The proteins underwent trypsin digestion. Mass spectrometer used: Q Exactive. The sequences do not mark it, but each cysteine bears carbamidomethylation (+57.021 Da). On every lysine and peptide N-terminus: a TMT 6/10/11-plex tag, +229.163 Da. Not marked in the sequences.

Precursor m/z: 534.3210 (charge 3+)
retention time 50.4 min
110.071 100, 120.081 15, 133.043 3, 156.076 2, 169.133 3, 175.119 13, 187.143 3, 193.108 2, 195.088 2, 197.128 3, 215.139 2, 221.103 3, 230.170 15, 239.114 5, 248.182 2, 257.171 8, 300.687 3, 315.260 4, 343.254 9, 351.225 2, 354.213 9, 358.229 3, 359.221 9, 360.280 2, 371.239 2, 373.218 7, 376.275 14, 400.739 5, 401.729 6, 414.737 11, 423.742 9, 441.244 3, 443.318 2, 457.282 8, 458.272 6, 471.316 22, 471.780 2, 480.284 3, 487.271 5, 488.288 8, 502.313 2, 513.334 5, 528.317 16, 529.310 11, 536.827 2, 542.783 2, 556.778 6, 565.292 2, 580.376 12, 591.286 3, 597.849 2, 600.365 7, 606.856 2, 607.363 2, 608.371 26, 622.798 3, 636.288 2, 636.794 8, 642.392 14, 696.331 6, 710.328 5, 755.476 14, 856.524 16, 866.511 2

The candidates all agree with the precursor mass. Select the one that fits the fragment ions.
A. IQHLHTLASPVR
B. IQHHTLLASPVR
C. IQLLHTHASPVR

B

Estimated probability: 0.99
Identified fragments: imm. H (110.071), b3 (608.371), b2 (471.316), y8 (856.524), precursor-H2O³⁺ (528.317), whole tag (230.170), y6 (642.392), y7 (755.476), y1 (175.119), a3 (580.376), b5-H2O²⁺ (414.737), y5 (529.310), y3-NH3 (354.213), b1 (343.254), b5²⁺ (423.742), y9-H2O²⁺ (488.288), b4²⁺ (373.218), y4 (458.272), internal-HT (239.114), a1 (315.260), internal-TL-CO (187.143), b6²⁺ (480.284), internal-HT-H2O (221.103), internal-PV-CO (169.133), internal-PV (197.128), y4-NH3 (441.244), y3 (371.239), a2 (443.318), internal-TL (215.139), b9-H2O²⁺ isotope (607.363), b7²⁺ (536.827), b9-H2O²⁺ (606.856)